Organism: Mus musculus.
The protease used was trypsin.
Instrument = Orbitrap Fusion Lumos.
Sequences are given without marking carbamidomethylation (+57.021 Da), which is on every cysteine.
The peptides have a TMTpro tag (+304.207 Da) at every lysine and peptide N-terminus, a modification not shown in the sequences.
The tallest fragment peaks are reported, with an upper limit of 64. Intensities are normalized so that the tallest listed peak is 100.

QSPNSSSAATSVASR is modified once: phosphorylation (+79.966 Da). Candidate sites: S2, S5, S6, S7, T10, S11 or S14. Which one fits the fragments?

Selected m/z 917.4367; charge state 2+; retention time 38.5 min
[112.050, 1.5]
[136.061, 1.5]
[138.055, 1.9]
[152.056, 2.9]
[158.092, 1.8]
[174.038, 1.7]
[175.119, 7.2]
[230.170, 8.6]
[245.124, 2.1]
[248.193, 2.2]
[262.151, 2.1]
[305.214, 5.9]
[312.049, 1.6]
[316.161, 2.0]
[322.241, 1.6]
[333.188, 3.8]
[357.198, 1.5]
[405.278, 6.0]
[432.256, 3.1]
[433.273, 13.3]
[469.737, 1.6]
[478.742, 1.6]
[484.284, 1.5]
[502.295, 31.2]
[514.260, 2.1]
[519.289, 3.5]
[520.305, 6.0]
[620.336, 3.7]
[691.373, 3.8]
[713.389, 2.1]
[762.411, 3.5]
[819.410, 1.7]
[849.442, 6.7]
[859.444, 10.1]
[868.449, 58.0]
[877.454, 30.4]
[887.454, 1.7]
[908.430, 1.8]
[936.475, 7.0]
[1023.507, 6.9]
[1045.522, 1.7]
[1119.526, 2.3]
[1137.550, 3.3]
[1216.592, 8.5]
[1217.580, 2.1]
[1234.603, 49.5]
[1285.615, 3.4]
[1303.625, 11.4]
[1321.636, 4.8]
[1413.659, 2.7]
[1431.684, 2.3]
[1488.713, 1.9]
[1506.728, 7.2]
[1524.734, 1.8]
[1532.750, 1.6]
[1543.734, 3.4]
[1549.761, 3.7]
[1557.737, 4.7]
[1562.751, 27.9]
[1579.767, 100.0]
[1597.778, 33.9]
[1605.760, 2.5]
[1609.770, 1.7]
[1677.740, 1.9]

A modification at S2 accounts for y11 at 1023.507, y12 at 1137.550 and y13 at 1234.603, whereas one at S5 does not. What is seen for y10 at 936.475, y11 at 1023.507 and y13 at 1234.603 fits S2 and does not fit S6. Localization to S2 is in line with y10 at 936.475, y11 at 1023.507 and y13 at 1234.603; localization to S7 is not. It is on S2, making the peptide QS[Phospho]PNSSSAATSVASR.

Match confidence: 99%
Peak labels:
y1-NH3: 158.092
y1: 175.119
y2-NH3: 245.124
y2: 262.151
tag ion: 305.214
y3-NH3: 316.161
y3: 333.188
a1: 405.278
y4: 432.256
b1: 433.273
b2-H3PO4: 502.295
y5: 519.289
y6: 620.336
y7: 691.373
b4-H3PO4: 713.389
y8: 762.411
y9: 849.442
p-H3PO4^2+: 868.449
b6-H3PO4: 887.454
p-H2O^2+: 908.430
y10: 936.475
y11: 1023.507
b8-H3PO4: 1045.522
y12: 1137.550
y13-H2O: 1216.592
y13-NH3: 1217.580
y13: 1234.603
y14-H3PO4: 1303.625